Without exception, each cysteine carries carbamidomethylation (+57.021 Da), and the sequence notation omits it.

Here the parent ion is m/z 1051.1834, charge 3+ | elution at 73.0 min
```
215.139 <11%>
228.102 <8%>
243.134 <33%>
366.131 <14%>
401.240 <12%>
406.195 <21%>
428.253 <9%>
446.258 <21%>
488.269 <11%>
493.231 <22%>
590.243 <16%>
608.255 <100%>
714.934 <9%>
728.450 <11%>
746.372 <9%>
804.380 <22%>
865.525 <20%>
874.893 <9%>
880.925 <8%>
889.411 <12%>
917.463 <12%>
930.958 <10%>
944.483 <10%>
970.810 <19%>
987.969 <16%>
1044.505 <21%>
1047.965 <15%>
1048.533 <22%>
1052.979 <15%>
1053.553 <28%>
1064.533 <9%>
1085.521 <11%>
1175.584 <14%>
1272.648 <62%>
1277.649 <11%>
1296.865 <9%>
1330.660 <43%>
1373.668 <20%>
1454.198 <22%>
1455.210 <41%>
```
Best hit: IEYSDPVLFLDTGIWHPLAPTM[+15.9949]YDDVK
Assignment confidence: 90%
Formula: C147H215N31O44S | Theoretical neutral mass: 3150.5260 Da | Precursor mass error: +0.8 ppm | Share of listed intensity explained: 53% | Cleavages seen: 8 of 26 | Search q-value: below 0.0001 | Measured neutral mass: 3150.528 Da | Residues whose order the peaks leave open: I1-E2, P6-V7, D11-K27
Peak annotations: [(215.139, "a2"), (243.134, "b2"), (366.131, "int. YSD"), (406.195, "b3"), (493.231, "b4"), (590.243, "b5-18"), (608.255, "b5"), (804.380, "b7"), (917.463, "b8"), (987.969, "y17^2"), (1044.505, "y18^2"), (1064.533, "b9"), (1272.648, "y22^2"), (1373.668, "y24^2"), (1455.210, "y25^2")]

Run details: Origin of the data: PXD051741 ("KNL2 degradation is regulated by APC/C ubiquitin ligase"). The biological source of the sample is Arabidopsis thaliana. GS-tagged KNL2 was affinity-purified on IgG magnetic beads from PSB-D cell extracts, separated by SDS-PAGE, and the gel lanes were sliced and digested in-gel with trypsin. Peptides were run on a C18 nanoLC coupled to a maXis plus UHR-QTOF with DDA and CID. Experimental condition: extract: IgG bead affinity purification, in-gel tryptic digest. The sample was digested using trypsin. The peptides were measured on maXis.